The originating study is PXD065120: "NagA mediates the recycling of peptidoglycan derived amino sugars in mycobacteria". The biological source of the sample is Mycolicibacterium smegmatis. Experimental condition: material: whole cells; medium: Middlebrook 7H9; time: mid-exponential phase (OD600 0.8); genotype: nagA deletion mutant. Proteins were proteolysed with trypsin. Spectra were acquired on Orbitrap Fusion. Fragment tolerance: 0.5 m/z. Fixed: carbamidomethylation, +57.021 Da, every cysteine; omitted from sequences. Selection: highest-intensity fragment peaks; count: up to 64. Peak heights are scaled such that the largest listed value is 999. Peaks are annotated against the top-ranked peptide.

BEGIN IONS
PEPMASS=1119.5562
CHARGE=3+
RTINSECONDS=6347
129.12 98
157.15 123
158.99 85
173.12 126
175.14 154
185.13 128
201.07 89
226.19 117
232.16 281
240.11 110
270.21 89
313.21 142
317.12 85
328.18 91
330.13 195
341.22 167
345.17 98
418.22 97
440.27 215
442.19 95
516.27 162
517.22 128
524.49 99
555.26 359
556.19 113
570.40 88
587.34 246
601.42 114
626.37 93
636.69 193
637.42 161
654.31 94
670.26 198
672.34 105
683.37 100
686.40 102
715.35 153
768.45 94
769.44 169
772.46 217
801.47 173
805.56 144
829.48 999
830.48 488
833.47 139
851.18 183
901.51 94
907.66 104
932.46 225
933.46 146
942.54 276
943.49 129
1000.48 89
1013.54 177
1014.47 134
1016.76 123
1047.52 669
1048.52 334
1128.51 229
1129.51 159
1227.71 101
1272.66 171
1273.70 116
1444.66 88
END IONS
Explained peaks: 157.15 y1-H2O+, 173.12 a2+ or y3++, 175.14 y1+, 201.07 b2+, 232.16 y2+, 328.18 y3-NH3+, 330.13 b3-H2O+, 345.17 y3+, 516.27 y5+, 524.49 b9++, 587.34 y6+, 601.42 b11++ or b5-H2O+, 686.40 b13++, 715.35 y7+, 772.46 y8+, 801.47 b15++, 829.48 y9+, 830.48 y9+ isotope, 833.47 b7+, 851.18 b16++, 907.66 b17++, 932.46 b8+, 933.46 b8+ isotope, 942.54 y10+, 943.49 y10+ isotope, 1013.54 y11+, 1014.47 y11+ isotope, 1047.52 b9+, 1048.52 b9+ isotope, 1128.51 y12+, 1129.51 y12+ isotope, 1227.71 y13+, 1272.66 b12+, 1273.70 b12+ isotope, 1444.66 y15+
Possible peptides:
#1 SIFDRVDVDPGAVDDVIVGCVDAIGGQAGNIGR	99%
Modified residues: only the fixed ones
Formula: C142H230N42O50S
Intensity explained: 66%
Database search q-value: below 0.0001
Protein match: Acetyl-CoA acetyltransferase (MSMEG_6008, A0R4Z5)
Protein positions: 36-68
Taxon: Mycolicibacterium smegmatis
Measured neutral mass: 3355.647 Da